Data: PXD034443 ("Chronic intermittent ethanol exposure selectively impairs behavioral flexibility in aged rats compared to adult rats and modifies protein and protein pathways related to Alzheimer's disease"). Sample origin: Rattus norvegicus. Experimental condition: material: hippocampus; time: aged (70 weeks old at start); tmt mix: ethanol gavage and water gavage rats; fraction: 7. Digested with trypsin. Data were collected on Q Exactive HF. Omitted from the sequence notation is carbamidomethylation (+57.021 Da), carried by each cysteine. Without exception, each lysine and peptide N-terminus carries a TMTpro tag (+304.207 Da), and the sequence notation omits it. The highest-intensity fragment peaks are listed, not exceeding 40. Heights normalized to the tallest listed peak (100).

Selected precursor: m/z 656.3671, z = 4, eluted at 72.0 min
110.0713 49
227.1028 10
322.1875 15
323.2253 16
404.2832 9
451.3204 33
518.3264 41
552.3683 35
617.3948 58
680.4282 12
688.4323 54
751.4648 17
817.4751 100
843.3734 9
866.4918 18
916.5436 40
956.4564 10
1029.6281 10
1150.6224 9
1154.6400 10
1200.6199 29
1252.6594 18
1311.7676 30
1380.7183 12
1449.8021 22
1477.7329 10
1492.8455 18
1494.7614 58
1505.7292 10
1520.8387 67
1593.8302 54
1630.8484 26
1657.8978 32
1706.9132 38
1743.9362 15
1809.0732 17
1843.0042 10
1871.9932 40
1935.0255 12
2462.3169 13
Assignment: no reliable match
Observed mass: 2621.439 Da